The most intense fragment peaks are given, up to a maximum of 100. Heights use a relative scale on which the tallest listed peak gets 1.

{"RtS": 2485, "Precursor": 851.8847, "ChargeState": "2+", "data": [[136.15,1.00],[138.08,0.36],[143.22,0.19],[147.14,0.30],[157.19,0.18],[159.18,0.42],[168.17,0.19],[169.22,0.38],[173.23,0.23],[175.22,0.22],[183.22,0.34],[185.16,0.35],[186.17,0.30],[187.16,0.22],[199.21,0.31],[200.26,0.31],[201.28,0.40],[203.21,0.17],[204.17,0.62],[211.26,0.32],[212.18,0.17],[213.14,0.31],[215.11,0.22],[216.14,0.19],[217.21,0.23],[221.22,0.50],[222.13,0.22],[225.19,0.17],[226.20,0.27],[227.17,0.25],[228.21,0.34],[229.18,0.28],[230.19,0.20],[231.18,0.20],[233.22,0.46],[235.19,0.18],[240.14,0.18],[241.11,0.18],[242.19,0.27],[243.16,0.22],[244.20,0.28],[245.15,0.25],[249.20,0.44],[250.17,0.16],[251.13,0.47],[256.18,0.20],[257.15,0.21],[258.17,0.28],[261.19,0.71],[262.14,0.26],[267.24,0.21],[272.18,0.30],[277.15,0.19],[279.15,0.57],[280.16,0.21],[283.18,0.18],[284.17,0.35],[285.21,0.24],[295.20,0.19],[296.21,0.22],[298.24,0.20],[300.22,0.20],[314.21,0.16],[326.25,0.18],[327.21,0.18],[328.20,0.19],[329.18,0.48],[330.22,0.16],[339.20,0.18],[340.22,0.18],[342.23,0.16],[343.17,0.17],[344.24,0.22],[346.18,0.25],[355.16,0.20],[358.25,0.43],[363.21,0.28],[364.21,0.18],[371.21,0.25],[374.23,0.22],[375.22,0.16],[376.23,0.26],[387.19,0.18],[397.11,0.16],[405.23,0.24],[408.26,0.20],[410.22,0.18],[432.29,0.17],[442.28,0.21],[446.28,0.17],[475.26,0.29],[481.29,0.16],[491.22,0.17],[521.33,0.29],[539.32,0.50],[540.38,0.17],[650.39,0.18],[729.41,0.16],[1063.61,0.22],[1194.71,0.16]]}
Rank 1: YDETMGDIQEFINK
ID confidence: 0.90
PTMs: none
Calculated monoisotopic mass: 1701.7556 Da
Error: -0.4 ppm
Bond coverage: 10 of 13
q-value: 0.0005
Taxon: Apis mellifera
Residues the ladder does not order: Y1-D2, G6-D7, I8-Q9
What each peak is:
147.14: y1
251.13: a2
261.19: y2
279.15: b2
374.23: y3
408.26: b3
446.28: y7^2
491.22: b4-H2O
521.33: y4
650.39: y5
1063.61: y9
1194.71: y10

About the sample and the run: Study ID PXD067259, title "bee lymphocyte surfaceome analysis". Sample: Apis mellifera. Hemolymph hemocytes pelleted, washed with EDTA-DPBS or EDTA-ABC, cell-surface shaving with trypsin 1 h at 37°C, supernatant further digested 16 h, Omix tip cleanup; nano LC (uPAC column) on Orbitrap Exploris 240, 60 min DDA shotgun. Conditions of this sample: material: hemocytes; extract: cell-surface tryptic shaving peptides. For digestion, trypsin was used. MS2 spectra: HCD, acquired on Orbitrap Exploris 240. Low-resolution MS/MS; allow 0.5 m/z on fragment masses.